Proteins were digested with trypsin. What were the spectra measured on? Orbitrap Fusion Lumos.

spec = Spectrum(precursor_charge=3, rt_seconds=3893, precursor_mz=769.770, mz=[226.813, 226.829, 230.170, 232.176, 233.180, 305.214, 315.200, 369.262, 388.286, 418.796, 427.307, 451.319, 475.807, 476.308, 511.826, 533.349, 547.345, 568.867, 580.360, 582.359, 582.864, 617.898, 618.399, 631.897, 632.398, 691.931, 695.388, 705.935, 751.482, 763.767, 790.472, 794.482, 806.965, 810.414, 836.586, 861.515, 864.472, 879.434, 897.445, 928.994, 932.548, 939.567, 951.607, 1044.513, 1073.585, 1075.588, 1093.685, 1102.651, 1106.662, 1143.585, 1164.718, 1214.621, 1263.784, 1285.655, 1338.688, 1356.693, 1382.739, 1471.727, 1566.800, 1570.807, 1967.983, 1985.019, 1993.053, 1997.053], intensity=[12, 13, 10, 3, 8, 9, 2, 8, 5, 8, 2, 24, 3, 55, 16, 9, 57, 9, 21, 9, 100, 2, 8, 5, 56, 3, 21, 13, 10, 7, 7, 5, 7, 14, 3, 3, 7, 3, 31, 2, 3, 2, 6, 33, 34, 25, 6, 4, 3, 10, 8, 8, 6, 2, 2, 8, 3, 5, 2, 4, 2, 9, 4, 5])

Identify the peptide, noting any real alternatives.
(tmtpro)-K(tmtpro)VDAAAVFSDDEK(tmtpro) (99%)

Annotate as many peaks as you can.
305.214 intact tag | 369.262 b1++ | 418.796 b2++ | 451.319 y1 | 476.308 b3++ | 511.826 b4++ | 547.345 b5++ | 580.360 y2 | 582.864 b6++ | 632.398 b7++ | 695.388 y3 | 705.935 b8++ | 763.767 parent-H2O+++ | 806.965 b10++ | 810.414 y4 | 836.586 b2 | 864.472 b11++ | 879.434 y5-H2O | 897.445 y5 | 928.994 b12++ | 951.607 b3 | 1044.513 y6 | 1093.685 b5 | 1143.585 y7 | 1164.718 b6 | 1214.621 y8 | 1263.784 b7 | 1285.655 y9 | 1338.688 y10-H2O | 1356.693 y10 | 1471.727 y11